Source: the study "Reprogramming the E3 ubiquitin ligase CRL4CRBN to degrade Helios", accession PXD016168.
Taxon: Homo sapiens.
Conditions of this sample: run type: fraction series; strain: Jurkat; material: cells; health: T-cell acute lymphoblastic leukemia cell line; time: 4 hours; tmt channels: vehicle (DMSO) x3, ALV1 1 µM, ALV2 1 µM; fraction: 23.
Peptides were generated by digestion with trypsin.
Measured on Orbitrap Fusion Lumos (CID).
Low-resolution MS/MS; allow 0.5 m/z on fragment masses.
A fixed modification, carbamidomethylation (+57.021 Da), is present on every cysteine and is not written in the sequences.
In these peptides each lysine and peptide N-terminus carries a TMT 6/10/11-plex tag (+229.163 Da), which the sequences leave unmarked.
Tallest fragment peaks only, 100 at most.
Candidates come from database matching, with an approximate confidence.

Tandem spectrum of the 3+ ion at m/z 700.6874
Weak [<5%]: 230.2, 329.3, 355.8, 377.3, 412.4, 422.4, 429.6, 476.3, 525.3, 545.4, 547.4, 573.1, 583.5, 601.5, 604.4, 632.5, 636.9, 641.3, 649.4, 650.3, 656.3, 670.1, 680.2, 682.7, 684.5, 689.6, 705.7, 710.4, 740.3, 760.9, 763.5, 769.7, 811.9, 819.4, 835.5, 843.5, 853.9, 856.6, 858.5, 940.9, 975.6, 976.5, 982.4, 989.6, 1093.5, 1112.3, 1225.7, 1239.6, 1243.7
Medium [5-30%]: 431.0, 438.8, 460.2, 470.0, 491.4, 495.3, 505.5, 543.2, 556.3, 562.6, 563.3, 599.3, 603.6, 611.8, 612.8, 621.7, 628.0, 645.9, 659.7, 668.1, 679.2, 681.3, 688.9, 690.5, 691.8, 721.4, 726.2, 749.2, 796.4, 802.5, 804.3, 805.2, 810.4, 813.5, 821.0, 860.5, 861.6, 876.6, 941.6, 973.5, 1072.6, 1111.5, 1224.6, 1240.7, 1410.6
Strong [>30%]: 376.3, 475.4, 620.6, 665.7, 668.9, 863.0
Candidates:
#1 SSNYEN(deam)GEIGESQVK (probable)
Mods: deamidation on N6; Chemical formula: C83[13C]8H144N20[15N]2O34; Calculated mass: 2099.0424 Da; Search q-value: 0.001; Source protein: Inositol 1,4,5-trisphosphate-gated calcium channel ITPR2 (ITPR2, Q14571); Neutral mass: 2099.040 Da; Order taken from the database: S1-Y4, N6-G7
Matched peaks: y1 at 376.3, y1 isotope at 377.3, y6 2+ at 438.8, y2 at 475.4, y2 isotope at 476.3, y7 2+ at 495.3, b8 2+ at 556.3, y3 at 603.6, y3 isotope at 604.4, b9 2+ at 612.8, b10 2+ at 641.3, y10 2+ at 645.9, b4 at 681.3, y4 at 690.5, y11 2+ at 710.4, y5-NH3 at 802.5, b13-H2O 2+ at 804.3, b5 at 810.4, b13 2+ at 813.5, y5 at 819.4, y6-H2O at 858.5, b14 2+ at 863.0, y6 at 876.6, b7 at 982.4, y7 at 989.6, b8-H2O at 1093.5, b8 at 1111.5, b8 isotope at 1112.3, b9 at 1224.6, b9 isotope at 1225.7, b11 at 1410.6